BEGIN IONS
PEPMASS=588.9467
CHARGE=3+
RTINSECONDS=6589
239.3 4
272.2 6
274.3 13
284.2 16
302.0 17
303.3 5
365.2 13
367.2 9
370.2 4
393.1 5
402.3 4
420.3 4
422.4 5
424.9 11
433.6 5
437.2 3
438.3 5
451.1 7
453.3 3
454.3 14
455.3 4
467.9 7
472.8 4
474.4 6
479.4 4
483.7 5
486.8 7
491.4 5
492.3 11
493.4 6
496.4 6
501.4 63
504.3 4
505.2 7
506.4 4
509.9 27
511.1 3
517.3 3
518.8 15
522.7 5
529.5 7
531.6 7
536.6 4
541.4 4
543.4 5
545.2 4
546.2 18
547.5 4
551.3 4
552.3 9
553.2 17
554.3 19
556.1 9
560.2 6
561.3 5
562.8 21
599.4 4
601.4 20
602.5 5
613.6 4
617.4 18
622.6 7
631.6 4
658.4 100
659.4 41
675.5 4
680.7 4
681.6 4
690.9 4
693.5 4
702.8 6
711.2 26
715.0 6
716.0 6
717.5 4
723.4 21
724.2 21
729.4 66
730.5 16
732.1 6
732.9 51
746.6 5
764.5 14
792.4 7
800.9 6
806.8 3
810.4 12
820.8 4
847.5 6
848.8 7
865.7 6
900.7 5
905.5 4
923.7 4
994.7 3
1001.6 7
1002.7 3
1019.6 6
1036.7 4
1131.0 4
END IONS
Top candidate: DWSDIFTK(carb)AGFSGYK
Match probability: 0.90
Elemental formula: C82H113N19O25 | Calculated monoisotopic mass: 1763.8155 Da | Explained intensity: 52% | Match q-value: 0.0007 | Source protein: O-methyltransferase domain-containing protein (LOC123128976, A0A3B6NXM6) | Observed mass: 1763.818 Da
Interpreted peaks:
367.2,y3
454.3,y4
601.4,y5
658.4,y6
729.4,y7
365.2,y7^2
1001.6,y9
501.4,y9^2
732.9,y13^2
504.3,b4
617.4,b5
764.5,b6
518.8,b8^2
554.3,b9^2
492.3,y9-18^2
284.2,b2-18
509.9,b8-18^2
274.3,a2
455.3,y4 isotope
602.5,y5 isotope
659.4,y6 isotope
730.5,y7 isotope
1002.7,y9 isotope

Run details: Species listed for the study: Triticum aestivum and [Pennisetum] glaucum subsp. monodii. Sample details: extract: total protein, SDS-PAGE pre-fractionated, in-gel tryptic digest. Digestion protease: trypsin. Spectra were acquired by CID fragmentation; the instrument was LTQ Orbitrap Elite. MS2 resolution: low (0.5 m/z tolerance).